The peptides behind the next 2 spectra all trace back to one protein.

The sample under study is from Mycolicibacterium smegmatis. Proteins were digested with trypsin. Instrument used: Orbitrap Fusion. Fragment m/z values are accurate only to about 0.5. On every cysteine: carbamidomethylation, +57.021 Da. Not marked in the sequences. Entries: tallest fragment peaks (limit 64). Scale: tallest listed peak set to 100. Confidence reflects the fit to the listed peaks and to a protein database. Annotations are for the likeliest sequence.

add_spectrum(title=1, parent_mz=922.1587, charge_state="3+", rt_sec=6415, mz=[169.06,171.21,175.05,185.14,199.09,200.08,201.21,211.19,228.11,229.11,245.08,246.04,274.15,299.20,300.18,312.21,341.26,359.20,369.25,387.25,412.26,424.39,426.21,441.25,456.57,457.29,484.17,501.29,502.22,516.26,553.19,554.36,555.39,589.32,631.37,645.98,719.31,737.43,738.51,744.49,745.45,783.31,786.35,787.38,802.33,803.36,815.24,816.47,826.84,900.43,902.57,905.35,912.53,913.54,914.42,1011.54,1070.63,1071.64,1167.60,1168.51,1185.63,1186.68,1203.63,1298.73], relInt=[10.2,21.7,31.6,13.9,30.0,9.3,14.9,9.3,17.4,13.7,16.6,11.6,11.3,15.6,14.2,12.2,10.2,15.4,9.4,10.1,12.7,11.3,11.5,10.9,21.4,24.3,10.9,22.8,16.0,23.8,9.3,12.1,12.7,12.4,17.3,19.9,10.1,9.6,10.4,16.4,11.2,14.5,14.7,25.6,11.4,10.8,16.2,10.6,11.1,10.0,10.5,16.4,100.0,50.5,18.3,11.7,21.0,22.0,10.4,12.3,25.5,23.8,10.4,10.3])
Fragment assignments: 175.05 = y_1; 274.15 = y_2; 387.25 = y_3; 516.26 = y_4; 631.37 = y_5; 744.49 = y_6; 912.53 = y_8; 1070.63 = y_10; 1185.63 = y_11; 1298.73 = y_12; 199.09 = b_2; 312.21 = b_3; 553.19 = b_6; 737.43 = b_8; 1167.60 = y_11-H2O; 1168.51 = y_11-NH3; 171.21 = a_2; 369.25 = b_4 or y_3-H2O; 913.54 = y_8+i; 1186.68 = y_11+i
Assignment: VVLGSPLAGESLDEVIDGTPAIDEIVR
Confidence: very strong
Runners-up: -

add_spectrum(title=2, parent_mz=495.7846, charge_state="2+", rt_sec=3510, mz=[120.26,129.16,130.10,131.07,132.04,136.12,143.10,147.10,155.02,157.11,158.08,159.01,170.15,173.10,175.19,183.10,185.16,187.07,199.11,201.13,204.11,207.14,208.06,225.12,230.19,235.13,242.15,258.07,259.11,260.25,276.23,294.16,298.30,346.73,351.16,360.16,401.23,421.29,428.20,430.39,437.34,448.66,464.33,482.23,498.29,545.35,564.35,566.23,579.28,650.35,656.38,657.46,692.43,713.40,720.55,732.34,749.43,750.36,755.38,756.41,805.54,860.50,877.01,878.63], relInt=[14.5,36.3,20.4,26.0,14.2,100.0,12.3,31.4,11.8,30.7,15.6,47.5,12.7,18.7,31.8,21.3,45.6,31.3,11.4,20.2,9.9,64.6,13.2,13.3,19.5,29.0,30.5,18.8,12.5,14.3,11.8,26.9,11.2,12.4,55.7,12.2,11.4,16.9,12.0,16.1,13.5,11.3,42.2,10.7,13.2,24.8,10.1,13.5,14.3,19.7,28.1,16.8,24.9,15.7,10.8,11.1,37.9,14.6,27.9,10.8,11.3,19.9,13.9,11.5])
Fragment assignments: 147.10 = y_1; 294.16 = y_2; 351.16 = y_3; 464.33 = y_4; 579.28 = y_5; 650.35 = y_6; 749.43 = y_7; 242.15 = b_2; 129.16 = y_1-H2O; 732.34 = y_7-NH3; 860.50 = y_8-NH3; 225.12 = b_2-NH3; 750.36 = y_7+i
Assignment: IQVADIGFK
Confidence: very strong
Runners-up: -

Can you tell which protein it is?
assimilatory sulfite reductase (ferredoxin) (MSMEI_4414, I7FQ98).

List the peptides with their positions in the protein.
VVLGSPLAGESLDEVIDGTPAIDEIVR (182-208), IQVADIGFK (485-493).

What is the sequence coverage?
Covered: 36 of 569 residues = 6%.